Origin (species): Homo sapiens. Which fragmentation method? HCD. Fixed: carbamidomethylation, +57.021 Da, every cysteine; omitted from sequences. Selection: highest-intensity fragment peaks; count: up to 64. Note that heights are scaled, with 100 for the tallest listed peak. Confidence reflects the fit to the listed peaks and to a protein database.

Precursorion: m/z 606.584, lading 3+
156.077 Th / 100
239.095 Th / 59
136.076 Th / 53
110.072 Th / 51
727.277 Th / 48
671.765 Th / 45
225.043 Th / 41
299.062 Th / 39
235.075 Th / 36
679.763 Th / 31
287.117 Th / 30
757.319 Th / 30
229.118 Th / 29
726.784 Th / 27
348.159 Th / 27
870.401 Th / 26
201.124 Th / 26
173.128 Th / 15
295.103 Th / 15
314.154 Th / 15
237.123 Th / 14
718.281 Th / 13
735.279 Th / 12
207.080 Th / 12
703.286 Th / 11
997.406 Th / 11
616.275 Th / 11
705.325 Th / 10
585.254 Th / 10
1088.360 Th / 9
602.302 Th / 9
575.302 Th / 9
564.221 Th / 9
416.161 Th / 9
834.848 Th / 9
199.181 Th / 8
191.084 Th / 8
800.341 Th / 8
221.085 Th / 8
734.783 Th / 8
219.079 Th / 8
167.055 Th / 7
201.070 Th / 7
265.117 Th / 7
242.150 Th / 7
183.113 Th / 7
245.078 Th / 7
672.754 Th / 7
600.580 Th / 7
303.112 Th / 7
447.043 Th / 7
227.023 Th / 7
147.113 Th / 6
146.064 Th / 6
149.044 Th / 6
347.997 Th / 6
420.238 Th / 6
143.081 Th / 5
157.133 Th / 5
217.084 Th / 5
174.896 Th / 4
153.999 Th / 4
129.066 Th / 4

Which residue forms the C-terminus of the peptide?
Residue: histidine (H).

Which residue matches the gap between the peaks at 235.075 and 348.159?
Observed 113.084, residue mass 113.084, matched to leucine or isoleucine (L/I).

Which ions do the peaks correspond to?
156.077: y(1)
287.117: y(2)
416.161: y(3)
616.275: y(5)
997.406: y(8)
671.765: y(11)++
235.075: b(2)
348.159: b(3)
726.784: y(12)-H2O++
727.277: y(12)-NH3++
207.080: a(2)
585.254: precursor-CH4SO+++
600.580: precursor-H2O+++
173.128: internal-SL-CO
183.113: internal-SL-H2O
201.124: internal-SL
217.084: internal-TD
242.150: internal-LQ
245.078: internal-DE
110.072: imm. H

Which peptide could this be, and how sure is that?
M[+15.9949]SLQTDEDEHSIEMH, probability 99%

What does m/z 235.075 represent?
The ion at m/z 235.075 is b(2), corresponding to the first 2 residues (MS), charge 1+.

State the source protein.
Protein MEMO1 (MEMO1, Q9Y316), residues 122 to 136.